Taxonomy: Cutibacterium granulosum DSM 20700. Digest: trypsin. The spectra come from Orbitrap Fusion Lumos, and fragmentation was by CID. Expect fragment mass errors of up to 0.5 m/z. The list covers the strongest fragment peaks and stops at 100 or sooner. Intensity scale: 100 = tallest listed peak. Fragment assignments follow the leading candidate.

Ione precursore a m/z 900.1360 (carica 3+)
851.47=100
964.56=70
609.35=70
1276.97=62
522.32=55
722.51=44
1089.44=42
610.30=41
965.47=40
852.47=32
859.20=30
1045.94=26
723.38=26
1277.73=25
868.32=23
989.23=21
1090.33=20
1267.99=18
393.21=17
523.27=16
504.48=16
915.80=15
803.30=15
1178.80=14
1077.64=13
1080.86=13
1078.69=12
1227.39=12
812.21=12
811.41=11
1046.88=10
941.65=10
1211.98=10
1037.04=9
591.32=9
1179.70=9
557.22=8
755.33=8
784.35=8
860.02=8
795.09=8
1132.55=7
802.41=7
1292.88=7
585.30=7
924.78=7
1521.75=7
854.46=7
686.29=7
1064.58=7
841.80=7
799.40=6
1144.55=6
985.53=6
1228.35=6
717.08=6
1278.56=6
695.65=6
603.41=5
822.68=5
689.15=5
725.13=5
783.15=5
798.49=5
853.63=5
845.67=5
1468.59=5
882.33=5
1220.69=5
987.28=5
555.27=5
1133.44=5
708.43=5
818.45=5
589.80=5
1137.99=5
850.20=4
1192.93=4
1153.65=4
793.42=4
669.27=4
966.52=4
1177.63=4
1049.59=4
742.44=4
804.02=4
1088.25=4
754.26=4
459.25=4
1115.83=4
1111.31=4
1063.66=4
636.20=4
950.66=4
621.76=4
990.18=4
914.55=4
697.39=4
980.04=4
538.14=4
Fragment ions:
y3: 393.21
y4: 522.32
y4 M+1: 523.27
b5-H2O: 555.27
y5-H2O: 591.32
y5: 609.35
y6: 722.51
y6 M+1: 723.38
b7: 799.40
b14(2+): 811.41
y7: 851.47
y7 M+1: 852.47
b15-H2O(2+): 859.20
b15(2+): 868.32
b8: 914.55
y16-H2O(2+): 941.65
y16(2+): 950.66
y8: 964.56
y8 M+1: 965.47
b9: 985.53
b17(2+): 989.23
b18(2+): 1045.94
y18(2+): 1063.66
y9: 1077.64
b19(2+): 1089.44
b10: 1132.55
b10 M+1: 1133.44
b20(2+): 1153.65
y10: 1178.80
y10 M+1: 1179.70
b21(2+): 1227.39
b22(2+): 1276.97
Interpretation: LSNEELLDAFKEMTLIELSEFVK
Probability correct: 99%
Calculated mass: 2697.3823 Da
Precursor error: +1.4 ppm
Bonds covered: 15 of 22
From protein: Large ribosomal subunit protein bL12 (rplL, U1F873)
Species: Cutibacterium granulosum
Order not fixed by the main ion series: L1-E5, K11-M13